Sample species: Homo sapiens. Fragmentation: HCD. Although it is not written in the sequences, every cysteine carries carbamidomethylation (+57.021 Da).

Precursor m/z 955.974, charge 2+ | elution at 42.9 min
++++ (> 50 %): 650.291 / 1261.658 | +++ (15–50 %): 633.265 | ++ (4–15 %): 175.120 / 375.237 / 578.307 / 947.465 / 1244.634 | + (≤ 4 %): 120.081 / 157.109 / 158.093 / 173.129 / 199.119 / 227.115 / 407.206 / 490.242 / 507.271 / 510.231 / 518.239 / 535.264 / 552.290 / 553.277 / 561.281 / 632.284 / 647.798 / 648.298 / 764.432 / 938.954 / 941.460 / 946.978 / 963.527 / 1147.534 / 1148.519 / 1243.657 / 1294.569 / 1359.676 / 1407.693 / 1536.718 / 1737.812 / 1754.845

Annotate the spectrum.
y1 at 175.120, y3 at 375.237, y6 at 764.432, y8 at 963.527, y11 at 1261.658, y15 at 1754.845, b3 at 407.206, b4 at 535.264, b5 at 650.291, b9^2+ at 510.231, b11 at 1294.569, b11^2+ at 647.798, b13 at 1536.718, y1-18 at 157.109, y1-17 at 158.093, y11-18 at 1243.657, y11-17 at 1244.634, y12-17 at 1359.676, y15-17 at 1737.812, b2-17 at 227.115, b4-17 at 518.239, b5-18 at 632.284, b5-17 at 633.265, a4 at 507.271, parent-18^2+ at 946.978, parent-17^2+ at 947.465, immonium F at 120.081, b11^2+ isotope at 648.298

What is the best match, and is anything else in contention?
RSYQDPSNAQFLESIR
Confidence in the match: very strong
Other possibilities: none

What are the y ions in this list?
y1, y3, y6, y8, y11 and y15.